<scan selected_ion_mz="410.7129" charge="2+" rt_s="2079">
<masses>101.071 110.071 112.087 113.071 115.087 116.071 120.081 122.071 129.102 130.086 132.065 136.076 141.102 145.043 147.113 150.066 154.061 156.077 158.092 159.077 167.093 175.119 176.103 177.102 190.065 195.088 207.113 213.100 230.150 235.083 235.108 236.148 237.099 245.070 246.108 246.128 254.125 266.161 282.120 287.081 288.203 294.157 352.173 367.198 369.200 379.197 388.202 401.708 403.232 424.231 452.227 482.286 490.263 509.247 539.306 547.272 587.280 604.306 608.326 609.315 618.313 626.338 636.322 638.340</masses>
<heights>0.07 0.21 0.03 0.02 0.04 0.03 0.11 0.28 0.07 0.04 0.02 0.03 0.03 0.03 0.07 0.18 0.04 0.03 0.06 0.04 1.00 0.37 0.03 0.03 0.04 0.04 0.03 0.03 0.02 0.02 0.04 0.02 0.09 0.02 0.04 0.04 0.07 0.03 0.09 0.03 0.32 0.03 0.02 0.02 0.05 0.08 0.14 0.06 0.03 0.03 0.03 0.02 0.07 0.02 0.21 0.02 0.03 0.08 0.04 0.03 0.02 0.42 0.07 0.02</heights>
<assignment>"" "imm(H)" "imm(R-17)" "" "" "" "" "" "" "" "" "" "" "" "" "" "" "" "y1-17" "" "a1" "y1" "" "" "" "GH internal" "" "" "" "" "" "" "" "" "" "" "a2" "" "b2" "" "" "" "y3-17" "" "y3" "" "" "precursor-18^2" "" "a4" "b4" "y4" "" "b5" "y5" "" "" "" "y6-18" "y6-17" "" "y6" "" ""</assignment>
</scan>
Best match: H(+57.02)SGIGHR
How sure: low, 60%
Runners-up: (+57.02)-HSGIGHR - very low, 30%
Protein: Filaggrin (FLG, P20930)
Residues: 1370-1376
Protein's organism: Homo sapiens
Observed mass: 819.411 Da

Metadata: The biological source of the sample is Homo sapiens. Sample conditions: material: skin stratum corneum (tape strip); clinical group: actinic keratosis lesion. The proteins underwent trypsin digestion. Fragmentation was carried out by HCD, with Q Exactive as the instrument.